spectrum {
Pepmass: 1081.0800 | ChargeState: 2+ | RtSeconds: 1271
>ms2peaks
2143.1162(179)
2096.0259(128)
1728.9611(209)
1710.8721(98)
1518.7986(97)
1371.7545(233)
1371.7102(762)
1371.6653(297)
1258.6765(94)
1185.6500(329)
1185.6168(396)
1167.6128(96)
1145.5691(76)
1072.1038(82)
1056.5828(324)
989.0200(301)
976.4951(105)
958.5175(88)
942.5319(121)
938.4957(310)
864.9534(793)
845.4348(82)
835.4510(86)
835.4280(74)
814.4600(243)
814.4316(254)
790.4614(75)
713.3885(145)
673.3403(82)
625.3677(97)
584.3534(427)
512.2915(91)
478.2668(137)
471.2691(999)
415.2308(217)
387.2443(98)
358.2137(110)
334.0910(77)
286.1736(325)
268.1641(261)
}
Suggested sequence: AITFPLFWENKTEIPQAR
Confidence: 99%
Modifications: none
Formula: C102H153N25O27
Calculated mass: 2160.1368 Da
Mass error: +4.0 ppm
Intensity explained: 72%
Bonds covered: 13 of 17
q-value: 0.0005
Species: Drosophila melanogaster
Observed mass: 2160.145 Da
Interpreted peaks: y4 at 471.2691; y5 +I at 584.3534; y6 +E at 713.3885; y7 +T at 814.4316; y8 +K at 942.5319; y9 +N at 1056.5828; y10 +E at 1185.6168; y11 +W at 1371.7102; y12 +F at 1518.7986; y14^2 +PL at 864.9534; y15^2 +F at 938.4957; y16^2 +T at 989.0200; b3 +AIT at 286.1736; b7 at 790.4614; b16^2 at 958.5175; y10-H2O at 1167.6128; y14-H2O at 1710.8721; b3-H2O at 268.1641; b4-H2O at 415.2308; b5-H2O at 512.2915; b6-H2O at 625.3677; int FPL at 358.2137; int PLFWE at 673.3403

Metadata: Digestion enzyme: trypsin. Acquisition was done on Q Exactive HF.